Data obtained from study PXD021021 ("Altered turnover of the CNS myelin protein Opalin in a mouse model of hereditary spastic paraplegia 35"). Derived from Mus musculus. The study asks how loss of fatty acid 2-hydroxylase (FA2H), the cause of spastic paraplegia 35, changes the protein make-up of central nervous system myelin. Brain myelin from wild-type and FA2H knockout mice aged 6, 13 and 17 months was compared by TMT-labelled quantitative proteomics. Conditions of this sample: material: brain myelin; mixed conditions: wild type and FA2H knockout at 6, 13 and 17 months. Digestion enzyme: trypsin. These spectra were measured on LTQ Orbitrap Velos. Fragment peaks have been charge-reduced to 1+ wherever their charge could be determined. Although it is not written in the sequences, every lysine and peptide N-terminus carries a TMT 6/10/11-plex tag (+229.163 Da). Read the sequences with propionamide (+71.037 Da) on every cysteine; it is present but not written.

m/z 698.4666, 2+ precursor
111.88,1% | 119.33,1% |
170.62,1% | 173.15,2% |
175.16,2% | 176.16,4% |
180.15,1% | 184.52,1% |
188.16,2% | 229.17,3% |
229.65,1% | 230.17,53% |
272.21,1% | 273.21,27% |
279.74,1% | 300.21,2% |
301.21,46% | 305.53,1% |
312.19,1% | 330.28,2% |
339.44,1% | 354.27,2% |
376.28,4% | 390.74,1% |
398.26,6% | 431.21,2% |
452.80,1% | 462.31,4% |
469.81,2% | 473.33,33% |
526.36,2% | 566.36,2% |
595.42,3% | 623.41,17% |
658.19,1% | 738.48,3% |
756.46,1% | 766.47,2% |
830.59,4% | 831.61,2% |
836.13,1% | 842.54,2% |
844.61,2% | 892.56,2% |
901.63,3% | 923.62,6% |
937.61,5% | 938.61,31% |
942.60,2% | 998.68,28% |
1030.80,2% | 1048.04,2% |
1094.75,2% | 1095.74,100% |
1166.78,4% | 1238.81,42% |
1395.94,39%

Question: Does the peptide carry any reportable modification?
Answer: Nope.

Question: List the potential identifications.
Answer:
#1 APPAKPK, probability 0.99

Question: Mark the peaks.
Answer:
376.28,y1
473.33,y2
830.59,y3
901.63,y4
998.68,y5
1095.74,y6
301.21,b1
398.26,b2
566.36,b4
923.62,b5
462.31,b5^2
273.21,a1
1395.94,p
526.36,int. PAK
623.41,int. PPAK
230.17,whole tag

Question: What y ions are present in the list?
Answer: y1, y2, y3, y4, y5 and y6.

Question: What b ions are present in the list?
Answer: b1, b2, b4 and b5.

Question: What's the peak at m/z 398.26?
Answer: The m/z 398.26 peak is b2, meaning the first 2 residues (AP), charge 1+.

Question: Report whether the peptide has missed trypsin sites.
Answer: No site was missed.